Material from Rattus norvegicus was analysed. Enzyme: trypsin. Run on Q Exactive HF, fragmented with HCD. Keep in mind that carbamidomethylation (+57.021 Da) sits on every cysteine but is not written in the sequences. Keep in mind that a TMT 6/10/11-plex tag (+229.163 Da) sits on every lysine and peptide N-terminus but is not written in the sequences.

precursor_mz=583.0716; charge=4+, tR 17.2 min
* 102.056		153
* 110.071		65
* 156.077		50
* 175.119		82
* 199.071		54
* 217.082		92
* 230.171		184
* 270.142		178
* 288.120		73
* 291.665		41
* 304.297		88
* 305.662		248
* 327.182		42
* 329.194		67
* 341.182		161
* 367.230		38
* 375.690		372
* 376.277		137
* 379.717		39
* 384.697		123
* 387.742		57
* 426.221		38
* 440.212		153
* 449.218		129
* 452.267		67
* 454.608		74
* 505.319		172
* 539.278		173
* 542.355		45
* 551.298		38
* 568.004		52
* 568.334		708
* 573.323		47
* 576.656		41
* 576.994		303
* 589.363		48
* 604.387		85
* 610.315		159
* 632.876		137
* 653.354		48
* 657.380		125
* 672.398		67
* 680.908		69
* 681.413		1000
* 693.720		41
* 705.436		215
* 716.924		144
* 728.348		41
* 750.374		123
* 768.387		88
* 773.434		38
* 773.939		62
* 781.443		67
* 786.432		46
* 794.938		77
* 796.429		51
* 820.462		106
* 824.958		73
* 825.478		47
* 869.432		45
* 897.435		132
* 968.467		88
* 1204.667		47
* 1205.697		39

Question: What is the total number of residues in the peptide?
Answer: 16 residues.

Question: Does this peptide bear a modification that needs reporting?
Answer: No modification to report.

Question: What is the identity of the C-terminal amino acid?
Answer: K, lysine.

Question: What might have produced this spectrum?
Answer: HGDAASEAPSKDTVEK (firm, 99%)

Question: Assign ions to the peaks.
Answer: 102.056 [imm(E)], 110.071 [imm(H)], 199.071 [SE-H2O internal], 217.082 [SE internal], 230.171 [intact tag], 270.142 [b3++], 288.120 [ASE internal], 305.662 [b4++], 341.182 [b5++], 367.230 [b1], 375.690 [b6-H2O++], 376.277 [y1], 384.697 [b6++], 440.212 [b7-H2O++], 449.218 [b7++], 454.608 [y8+++], 505.319 [y2], 539.278 [b3], 542.355 [PSK internal], 589.363 [y6++], 604.387 [y3], 610.315 [b4], 632.876 [y7++], 657.380 [PSKD internal], 672.398 [y8-H2O++], 681.413 [y8++], 705.436 [y4], 716.924 [y9++], 750.374 [b6-H2O], 768.387 [b6], 781.443 [y10++], 820.462 [y5], 824.958 [y11++], 869.432 [a7], 897.435 [b7], 968.467 [b8]

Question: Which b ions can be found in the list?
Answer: b1, b3, b4, b5, b6, b7 and b8.